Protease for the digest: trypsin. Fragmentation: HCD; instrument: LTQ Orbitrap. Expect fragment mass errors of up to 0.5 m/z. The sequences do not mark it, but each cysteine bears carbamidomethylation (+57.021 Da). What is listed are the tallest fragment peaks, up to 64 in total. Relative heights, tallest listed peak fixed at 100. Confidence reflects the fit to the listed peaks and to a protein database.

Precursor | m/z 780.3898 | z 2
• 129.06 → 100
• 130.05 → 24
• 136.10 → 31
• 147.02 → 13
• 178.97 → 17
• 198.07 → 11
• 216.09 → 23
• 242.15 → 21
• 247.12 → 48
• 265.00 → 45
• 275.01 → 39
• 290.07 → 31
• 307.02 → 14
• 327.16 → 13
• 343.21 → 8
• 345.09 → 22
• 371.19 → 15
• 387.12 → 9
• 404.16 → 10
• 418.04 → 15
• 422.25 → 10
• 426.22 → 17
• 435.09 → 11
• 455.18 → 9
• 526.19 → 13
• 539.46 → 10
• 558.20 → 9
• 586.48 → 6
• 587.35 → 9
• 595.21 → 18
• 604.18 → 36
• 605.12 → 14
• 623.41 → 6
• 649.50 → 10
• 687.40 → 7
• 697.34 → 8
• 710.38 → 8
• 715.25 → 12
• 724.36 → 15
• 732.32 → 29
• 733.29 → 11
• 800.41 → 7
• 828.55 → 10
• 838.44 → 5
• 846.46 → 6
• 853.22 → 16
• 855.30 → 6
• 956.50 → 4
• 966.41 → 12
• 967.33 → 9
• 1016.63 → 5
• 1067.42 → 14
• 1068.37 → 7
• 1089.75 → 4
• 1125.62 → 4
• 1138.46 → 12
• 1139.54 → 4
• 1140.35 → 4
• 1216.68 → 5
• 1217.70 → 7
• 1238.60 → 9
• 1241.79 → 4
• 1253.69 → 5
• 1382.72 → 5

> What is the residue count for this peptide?
Its length is 14 residues.

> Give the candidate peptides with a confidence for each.
SKEEAGLLKPAEQC
Confidence: 0.99
Close rivals: n/a

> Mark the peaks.
604.18	y5
290.07	y2-NH3
732.32	y6
216.09	b2
345.09	b3
178.97	y1
418.04	y3-H2O
605.12	y5 isotope
307.02	y2
327.16	b3-H2O
715.25	b7 or y6-NH3
198.07	b2-H2O
733.29	y6 isotope
697.34	b7-H2O
687.40	a7
800.41	a8
1253.69	b12
956.50	b9

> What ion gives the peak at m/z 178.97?
What appears at m/z 178.97 is y1, namely the last residue (C), charge 1+.

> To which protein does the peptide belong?
Basal cell adhesion molecule isoform 1 precursor (bcam, A0AB13A3N4), residues 598 to 611.